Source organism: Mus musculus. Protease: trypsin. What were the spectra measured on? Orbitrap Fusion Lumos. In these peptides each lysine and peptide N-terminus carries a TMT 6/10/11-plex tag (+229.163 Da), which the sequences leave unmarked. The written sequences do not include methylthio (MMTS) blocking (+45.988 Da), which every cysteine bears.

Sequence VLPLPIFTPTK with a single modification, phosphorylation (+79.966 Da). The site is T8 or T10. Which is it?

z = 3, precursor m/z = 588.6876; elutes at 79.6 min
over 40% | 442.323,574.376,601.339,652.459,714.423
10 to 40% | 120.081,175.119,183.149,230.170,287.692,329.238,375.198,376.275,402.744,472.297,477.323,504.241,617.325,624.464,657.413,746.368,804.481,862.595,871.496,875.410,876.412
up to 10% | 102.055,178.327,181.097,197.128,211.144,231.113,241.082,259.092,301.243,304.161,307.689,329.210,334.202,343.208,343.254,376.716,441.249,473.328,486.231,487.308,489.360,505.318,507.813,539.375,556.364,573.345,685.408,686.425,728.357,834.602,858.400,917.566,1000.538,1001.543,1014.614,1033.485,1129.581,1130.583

y3++ at 287.692, y2 at 477.323 and y3 at 574.376: consistent with T8, not with T10. With the modification at T8, the peptide reads VLPLPIFT[+79.9663]PTK.

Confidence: confident
Labelled peaks: 120.08 imm F | 183.15 internal LP-CO | 211.14 internal LP | 230.17 cleaved tag | 287.69 y3++ | 301.24 a1 | 329.21 y4-H3PO4++ | 329.24 b1 | 376.28 y1 | 402.74 y5-H3PO4++ | 442.32 b2 | 477.32 y2 | 507.81 y7-H3PO4++ | 539.38 b3 | 556.36 y3-H2O | 574.38 y3 | 624.46 a4 | 652.46 b4 | 657.41 y4-H3PO4 | 804.48 y5-H3PO4 | 834.60 a6 | 862.60 b6 | 917.57 y6-H3PO4 | 1014.61 y7-H3PO4